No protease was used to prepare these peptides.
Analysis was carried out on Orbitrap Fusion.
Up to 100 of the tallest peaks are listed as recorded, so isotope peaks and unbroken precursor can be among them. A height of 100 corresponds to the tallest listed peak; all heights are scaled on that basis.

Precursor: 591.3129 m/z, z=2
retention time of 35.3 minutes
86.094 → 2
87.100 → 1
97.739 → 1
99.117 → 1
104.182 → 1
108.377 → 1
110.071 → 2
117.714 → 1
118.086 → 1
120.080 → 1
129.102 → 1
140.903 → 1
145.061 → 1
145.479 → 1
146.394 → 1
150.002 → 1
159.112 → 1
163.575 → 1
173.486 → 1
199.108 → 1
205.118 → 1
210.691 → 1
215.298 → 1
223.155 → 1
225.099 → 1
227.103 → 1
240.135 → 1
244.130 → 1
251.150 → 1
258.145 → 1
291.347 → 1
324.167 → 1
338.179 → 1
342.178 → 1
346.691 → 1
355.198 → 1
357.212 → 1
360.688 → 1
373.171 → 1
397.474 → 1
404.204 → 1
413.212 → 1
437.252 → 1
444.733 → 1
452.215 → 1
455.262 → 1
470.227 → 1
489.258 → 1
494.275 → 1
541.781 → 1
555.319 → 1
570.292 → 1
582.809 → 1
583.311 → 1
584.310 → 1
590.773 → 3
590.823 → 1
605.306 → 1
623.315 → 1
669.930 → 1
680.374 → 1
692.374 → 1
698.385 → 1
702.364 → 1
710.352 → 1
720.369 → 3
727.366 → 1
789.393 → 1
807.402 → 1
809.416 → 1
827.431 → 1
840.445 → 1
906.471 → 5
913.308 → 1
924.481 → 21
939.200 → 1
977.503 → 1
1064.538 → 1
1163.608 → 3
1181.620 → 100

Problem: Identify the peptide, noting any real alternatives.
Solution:
- SGIPEKDLHSV 99%

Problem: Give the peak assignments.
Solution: 1181.620 prec | 924.481 y8 | 906.471 y8-H2O | 720.369 internal PEKDLH | 110.071 immonium H | 342.178 y3 | 1064.538 b10 | 489.258 b9++ | 827.431 y7 | 583.311 internal PEKDL | 727.366 b7 | 698.385 y6 | 470.227 internal PEKD | 324.167 y3-H2O | 455.262 y4 | 205.118 y2 | 840.445 b8 | 809.416 y7-H2O | 258.145 b3 | 570.292 y5 | 680.374 y6-H2O | 355.198 b4 | 437.252 y4-H2O | 494.275 internal KDLH | 977.503 b9 | 145.061 b2 | 373.171 internal EKD | 357.212 internal KDL | 240.135 b3-H2O | 118.086 y1 | 584.310 internal PEKDL isotope

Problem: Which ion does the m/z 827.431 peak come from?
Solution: m/z 827.431 is identified as y7, representing the last 7 residues (EKDLHSV), charge 1+.

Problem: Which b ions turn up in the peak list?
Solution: b2, b3, b4, b7, b8, b9 and b10.